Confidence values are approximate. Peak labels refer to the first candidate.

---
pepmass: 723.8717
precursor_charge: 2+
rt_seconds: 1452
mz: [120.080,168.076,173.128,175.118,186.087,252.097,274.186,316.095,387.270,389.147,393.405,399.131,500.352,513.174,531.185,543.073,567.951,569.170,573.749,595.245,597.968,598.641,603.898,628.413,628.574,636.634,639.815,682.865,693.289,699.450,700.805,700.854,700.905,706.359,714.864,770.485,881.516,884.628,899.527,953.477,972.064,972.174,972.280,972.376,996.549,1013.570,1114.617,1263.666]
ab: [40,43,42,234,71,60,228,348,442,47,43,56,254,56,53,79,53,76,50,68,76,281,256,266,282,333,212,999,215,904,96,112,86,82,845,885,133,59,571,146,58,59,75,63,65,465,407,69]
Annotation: 699.450 y6; 770.485 y7; 714.864 p-H2O++; 899.527 y8; 1013.570 y9; 387.270 y3; 1114.617 y10; 316.095 b3-NH3; 628.413 y5; 500.352 y4; 175.118 y1; 274.186 y2; 881.516 y8-H2O; 186.087 b2; 996.549 y9-NH3; 531.185 b5-NH3; 168.076 b2-H2O
Peptide candidates:
1. QGM[Oxidation]TNEAAQLLVR - 0.99
Modified residues: oxidation on M3
Backbone bonds with an ion: 11 of 12
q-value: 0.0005
Observed mass: 1445.729 Da
Residues whose order the peaks leave open: Q1-G2

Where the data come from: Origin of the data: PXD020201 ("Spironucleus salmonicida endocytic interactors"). The biological source of the sample is Spironucleus salmonicida. Peptides were produced with trypsin as the protease. What were the spectra measured on? Orbitrap Fusion Lumos.